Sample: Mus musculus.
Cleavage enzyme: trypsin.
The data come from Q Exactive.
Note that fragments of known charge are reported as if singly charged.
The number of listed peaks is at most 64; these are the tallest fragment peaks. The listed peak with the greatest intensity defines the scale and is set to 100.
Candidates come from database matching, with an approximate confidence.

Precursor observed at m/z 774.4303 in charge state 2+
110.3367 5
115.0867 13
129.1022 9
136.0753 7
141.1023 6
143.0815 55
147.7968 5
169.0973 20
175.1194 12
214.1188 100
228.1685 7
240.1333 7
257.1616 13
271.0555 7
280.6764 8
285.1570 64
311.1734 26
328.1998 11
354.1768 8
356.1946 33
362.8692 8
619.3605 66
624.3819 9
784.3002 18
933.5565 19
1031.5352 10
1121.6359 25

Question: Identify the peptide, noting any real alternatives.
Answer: AAAAAASTSVKPIFSR
Est. probability: 99%

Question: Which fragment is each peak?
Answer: 115.0867: a2 | 143.0815: b2 | 175.1194: y1 | 214.1188: b3 | 257.1616: a4 | 285.1570: b4 | 328.1998: a5 | 356.1946: b5 | 619.3605: y5 | 933.5565: y8 | 1121.6359: y10